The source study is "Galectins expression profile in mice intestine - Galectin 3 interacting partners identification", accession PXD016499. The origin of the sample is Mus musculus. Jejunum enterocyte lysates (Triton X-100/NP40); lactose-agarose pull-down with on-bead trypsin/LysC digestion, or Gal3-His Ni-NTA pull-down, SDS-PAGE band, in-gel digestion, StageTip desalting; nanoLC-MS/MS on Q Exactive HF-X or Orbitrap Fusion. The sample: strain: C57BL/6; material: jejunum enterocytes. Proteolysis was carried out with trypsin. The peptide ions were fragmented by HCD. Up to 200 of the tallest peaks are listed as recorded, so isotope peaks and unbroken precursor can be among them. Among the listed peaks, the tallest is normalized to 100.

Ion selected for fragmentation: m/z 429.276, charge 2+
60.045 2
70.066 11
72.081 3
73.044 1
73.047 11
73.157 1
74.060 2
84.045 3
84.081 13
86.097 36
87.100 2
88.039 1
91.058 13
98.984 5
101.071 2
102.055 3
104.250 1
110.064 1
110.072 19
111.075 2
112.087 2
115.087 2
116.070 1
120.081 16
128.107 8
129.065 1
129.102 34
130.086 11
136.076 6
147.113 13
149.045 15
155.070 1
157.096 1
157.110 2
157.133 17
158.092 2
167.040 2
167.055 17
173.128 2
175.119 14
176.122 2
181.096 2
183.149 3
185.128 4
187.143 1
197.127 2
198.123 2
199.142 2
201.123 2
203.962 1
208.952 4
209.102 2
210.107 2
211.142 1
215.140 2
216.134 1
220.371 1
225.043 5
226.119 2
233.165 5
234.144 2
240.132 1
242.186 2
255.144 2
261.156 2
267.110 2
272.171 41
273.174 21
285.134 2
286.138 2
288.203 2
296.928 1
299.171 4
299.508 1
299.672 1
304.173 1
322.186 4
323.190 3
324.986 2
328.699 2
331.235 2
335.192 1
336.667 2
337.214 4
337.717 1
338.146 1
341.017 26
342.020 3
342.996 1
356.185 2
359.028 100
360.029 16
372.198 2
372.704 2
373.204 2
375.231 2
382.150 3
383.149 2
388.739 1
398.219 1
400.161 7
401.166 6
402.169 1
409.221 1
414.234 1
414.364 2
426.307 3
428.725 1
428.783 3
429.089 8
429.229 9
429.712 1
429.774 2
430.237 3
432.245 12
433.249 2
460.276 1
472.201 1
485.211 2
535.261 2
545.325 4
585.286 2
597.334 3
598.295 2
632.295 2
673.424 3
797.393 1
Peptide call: ALKIPTSK
Est. probability: 99%
Formula: C39H72N10O11
Theoretical neutral mass: 856.5382 Da
Bonds covered: 6 of 7
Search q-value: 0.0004
Source protein: Xanthine dehydrogenase/oxidase (Xdh, Q00519)
Residues: 1056-1063
Protein's organism: Mus musculus
Fragment annotation: S immonium 60.045 | P immonium 70.066 | T immonium 74.060 | K-NH3 immonium 84.081 | L/I immonium 86.097 | L/I immonium iso1 87.100 | y1-H2O 129.102 | y1-NH3 130.086 | y1 147.113 | a2 157.133 | b2 185.128 | y2-H2O 216.134 | y2 234.144 | int PTS 286.138 | y6-NH3++ 328.699 | y3 335.192 | y6++ 337.214 | y6++ iso1 337.717 | y4-H2O 414.234 | b4 426.307 | y4 432.245 | y4 iso1 433.249 | y5 545.325 | y6 673.424